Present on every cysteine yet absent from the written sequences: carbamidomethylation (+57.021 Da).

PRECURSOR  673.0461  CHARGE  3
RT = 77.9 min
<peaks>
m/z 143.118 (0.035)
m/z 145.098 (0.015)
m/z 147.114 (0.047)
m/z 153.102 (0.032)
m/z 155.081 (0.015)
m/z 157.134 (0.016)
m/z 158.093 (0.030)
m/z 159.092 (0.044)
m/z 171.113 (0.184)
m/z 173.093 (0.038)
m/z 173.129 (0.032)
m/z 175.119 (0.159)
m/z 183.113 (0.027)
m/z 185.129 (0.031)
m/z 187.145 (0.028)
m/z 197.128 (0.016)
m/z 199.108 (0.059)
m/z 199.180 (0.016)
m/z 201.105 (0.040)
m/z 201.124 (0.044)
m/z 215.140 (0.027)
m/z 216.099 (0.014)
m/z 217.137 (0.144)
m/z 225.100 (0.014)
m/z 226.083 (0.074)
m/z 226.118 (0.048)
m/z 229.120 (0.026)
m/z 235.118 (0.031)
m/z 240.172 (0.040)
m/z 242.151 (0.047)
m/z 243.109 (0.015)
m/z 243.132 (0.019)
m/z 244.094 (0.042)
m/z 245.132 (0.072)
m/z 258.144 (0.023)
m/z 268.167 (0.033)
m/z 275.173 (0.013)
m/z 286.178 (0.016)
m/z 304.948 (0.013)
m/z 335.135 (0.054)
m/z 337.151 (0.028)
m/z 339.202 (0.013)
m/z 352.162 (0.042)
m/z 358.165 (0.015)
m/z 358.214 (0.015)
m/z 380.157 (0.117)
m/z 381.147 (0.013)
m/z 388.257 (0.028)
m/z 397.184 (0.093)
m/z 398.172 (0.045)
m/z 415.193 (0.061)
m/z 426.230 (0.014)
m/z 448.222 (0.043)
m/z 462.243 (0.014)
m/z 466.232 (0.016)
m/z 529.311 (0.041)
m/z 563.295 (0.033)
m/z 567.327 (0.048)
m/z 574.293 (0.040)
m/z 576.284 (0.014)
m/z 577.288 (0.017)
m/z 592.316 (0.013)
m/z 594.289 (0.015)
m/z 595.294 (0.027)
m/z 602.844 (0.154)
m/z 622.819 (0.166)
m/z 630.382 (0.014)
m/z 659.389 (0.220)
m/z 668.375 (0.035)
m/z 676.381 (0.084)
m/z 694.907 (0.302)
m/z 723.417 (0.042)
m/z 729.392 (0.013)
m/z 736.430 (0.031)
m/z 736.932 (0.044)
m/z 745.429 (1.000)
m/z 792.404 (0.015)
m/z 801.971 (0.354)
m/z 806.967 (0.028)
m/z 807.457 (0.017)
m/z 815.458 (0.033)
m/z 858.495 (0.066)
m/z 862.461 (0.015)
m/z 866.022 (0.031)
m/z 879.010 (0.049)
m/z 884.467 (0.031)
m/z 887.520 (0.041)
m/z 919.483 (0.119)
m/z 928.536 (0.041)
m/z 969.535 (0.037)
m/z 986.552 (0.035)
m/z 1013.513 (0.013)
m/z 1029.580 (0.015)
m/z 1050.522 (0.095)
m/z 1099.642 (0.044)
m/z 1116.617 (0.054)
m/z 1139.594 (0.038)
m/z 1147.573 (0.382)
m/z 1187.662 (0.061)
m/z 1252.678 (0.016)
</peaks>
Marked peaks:
m/z 145.098: int(TA-CO)
m/z 155.081: int(PG)
m/z 157.134: int(AI-CO)
m/z 158.093: y1-NH3
m/z 173.093: int(TA)
m/z 173.129: int(SL-CO)
m/z 175.119: y1
m/z 183.113: int(SL-H2O)
m/z 185.129: int(AI)
m/z 187.145: int(IT-CO)
m/z 197.128: int(IT-H2O)
m/z 201.124: int(SL)
m/z 215.140: int(IT)
m/z 216.099: a2
m/z 226.083: b2-H2O
m/z 244.094: b2
m/z 258.144: int(GSL)
m/z 268.167: int(ITA-H2O)
m/z 286.178: int(ITA)
m/z 397.184: b3-H2O
m/z 398.172: b3-NH3
m/z 415.193: b3
m/z 529.311: y5
m/z 567.327: y10++
m/z 602.844: y11++
m/z 659.389: y12++
m/z 676.381: y6
m/z 694.907: y13++
m/z 736.430: y14-H2O++
m/z 736.932: y14-H2O++ M+1
m/z 745.429: y14++
m/z 801.971: y15++
m/z 815.458: y7-NH3
m/z 879.010: y16-NH3++
m/z 887.520: y16++
m/z 928.536: y8-NH3
m/z 1029.580: y9-NH3
m/z 1116.617: y10-NH3
m/z 1187.662: y11-NH3
Candidate: ENK[+43.0058]ITAIASTIRFPGSLR
ID confidence: 0.90
Modified residues: carbamylation on K3 | Molecular formula: C88H149N27O27 | Theoretical neutral mass: 2016.1116 Da | Mass error: +2.4 ppm | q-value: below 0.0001 | Species: Dreissena polymorpha | Neutral mass: 2016.116 Da | Order not fixed by the main ion series: E1-N2, S9-R12, P14-L17

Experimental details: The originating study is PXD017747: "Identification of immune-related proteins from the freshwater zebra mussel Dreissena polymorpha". Derived from Dreissena polymorpha. The digesting enzyme was trypsin. Instrument of acquisition: Q Exactive HF.